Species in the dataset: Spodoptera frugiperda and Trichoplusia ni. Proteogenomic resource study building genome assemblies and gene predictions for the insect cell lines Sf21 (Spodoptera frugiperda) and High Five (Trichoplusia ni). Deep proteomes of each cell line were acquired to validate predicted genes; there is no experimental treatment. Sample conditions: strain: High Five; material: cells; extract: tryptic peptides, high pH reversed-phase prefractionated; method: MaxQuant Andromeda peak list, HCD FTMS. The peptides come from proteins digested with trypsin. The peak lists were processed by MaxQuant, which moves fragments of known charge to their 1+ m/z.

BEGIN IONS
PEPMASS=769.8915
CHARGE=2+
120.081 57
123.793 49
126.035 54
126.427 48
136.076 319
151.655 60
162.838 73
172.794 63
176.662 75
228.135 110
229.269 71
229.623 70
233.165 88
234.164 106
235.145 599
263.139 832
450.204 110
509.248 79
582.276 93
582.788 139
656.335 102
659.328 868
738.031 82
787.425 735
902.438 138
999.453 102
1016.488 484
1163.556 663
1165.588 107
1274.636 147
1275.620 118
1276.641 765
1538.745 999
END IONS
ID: YVLFNDKPNSWR (more likely than not, 65%); or YVIFNDKPNSWR (less likely, 30%)
Mass alone cannot separate the I and L versions.
What each peak is, taking the likeliest candidate: 659.328 y5, 263.139 b2, 1276.641 y10, 787.425 y6, 1163.556 y9, 235.145 a2, 1016.488 y8, 136.076 immonium Y, 902.438 y7, 999.453 y8-NH3, 582.276 y9++, 120.081 immonium F